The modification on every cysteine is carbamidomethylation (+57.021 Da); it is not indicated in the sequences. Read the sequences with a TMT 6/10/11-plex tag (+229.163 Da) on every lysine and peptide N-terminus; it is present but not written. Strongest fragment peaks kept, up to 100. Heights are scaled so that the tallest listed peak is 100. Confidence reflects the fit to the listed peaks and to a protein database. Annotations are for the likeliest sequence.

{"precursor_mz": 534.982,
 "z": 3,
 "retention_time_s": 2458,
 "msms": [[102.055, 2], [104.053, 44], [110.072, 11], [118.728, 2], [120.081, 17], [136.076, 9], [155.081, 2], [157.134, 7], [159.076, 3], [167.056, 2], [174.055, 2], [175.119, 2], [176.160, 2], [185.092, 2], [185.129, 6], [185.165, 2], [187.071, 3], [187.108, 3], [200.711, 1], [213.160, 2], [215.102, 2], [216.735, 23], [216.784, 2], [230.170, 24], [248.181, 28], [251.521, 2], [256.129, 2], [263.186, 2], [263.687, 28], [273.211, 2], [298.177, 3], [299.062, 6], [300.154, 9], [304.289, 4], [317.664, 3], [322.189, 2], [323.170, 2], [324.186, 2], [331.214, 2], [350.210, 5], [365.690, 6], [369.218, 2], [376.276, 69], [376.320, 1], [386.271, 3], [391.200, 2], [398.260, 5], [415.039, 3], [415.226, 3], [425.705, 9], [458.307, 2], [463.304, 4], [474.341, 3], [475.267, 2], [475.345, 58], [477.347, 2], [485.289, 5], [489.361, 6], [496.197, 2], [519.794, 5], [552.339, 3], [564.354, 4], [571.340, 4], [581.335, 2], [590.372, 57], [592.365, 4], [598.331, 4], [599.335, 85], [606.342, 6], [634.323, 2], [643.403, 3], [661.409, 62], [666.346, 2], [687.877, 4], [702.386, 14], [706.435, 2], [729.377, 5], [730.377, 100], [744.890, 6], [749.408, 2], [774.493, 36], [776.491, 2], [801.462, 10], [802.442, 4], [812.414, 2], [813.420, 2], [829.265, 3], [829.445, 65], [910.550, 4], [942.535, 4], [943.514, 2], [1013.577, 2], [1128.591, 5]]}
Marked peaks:
376.28,y(1)+
475.35,y(2)+
590.37,y(3)+
661.41,y(4)+
774.49,y(5)+
398.26,b(2)+
485.29,b(3)+
599.34,b(4)+
730.38,b(5)+
829.45,b(6)+
942.54,b(7)+
1128.59,b(9)+
643.40,y(4)-H2O+
812.41,b(6)-NH3+
571.34,a(4)+
702.39,a(5)+
157.13,int IA-CO
159.08,int AS
185.13,int IA
185.17,int VI-CO
187.07,int AD
187.11,int DV-CO
213.16,int VI
215.10,int DV
300.15,int IAD
104.05,immonium M
230.17,whole tag
What it could be:
* PASNMVIADVK (confidence 99%)
PTMs: only the fixed ones
Theoretical neutral mass: 1601.9217 Da
Explained intensity: 69%
Bonds covered: 9 of 10
Neutral mass: 1601.924 Da
Residues whose order the peaks leave open: P1-A2

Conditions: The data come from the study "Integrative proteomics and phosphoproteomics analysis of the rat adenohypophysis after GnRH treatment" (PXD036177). The sample was taken from Rattus norvegicus. Recorded for this sample: material: adenohypophysis; multiplexed conditions: negative control and GnRH (gonadorelin) treated. The digestion used trypsin. The spectra come from Q Exactive HF, and fragmentation was by HCD.